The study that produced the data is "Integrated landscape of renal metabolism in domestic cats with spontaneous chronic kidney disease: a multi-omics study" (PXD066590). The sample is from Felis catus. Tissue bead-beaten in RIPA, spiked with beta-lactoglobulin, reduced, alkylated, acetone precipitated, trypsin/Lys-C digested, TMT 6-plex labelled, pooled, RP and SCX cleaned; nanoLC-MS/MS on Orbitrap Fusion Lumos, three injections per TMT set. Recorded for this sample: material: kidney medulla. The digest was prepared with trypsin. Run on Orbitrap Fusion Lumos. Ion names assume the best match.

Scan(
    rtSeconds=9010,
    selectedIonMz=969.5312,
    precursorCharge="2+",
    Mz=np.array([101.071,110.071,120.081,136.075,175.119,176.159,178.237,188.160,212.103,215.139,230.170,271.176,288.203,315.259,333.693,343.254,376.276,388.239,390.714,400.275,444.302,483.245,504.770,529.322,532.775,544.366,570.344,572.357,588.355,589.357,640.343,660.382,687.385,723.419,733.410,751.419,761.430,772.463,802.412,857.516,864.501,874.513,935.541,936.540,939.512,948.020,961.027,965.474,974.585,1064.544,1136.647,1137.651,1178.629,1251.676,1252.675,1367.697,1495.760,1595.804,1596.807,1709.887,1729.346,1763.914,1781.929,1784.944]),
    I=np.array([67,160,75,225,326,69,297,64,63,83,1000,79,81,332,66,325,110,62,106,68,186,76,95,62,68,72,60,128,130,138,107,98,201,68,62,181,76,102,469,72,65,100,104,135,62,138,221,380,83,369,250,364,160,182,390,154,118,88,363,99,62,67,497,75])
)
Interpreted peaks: immonium Q (101.071), immonium Y (136.075), y1 (175.119), int(LT) (215.139), intact tag (230.170), y2-NH3 (271.176), y2 (288.203), a1 (315.259), b1 (343.254), b2 (444.302), a3 (544.366), b3 (572.357), y5 (660.382), b4 (687.385), y6 (761.430), b5 (802.412), y7 (874.513), b6 (965.474), b7 (1064.544), y9 (1136.647), y10 (1251.676), y13 (1595.804)
First choice: (+229.16)-LTQDDYVLTQMILR (0.99)
Chemical formula: C83[13C]4H145N20[15N]O26S; Monoisotopic mass: 1937.0495 Da; Mass error: -0.8 ppm; Bonds covered: 11 of 13; Protein: BD-FAE-like domain-containing protein (AFMID, A0ABI7ZWC9); Order not fixed by the main ion series: Q10-I12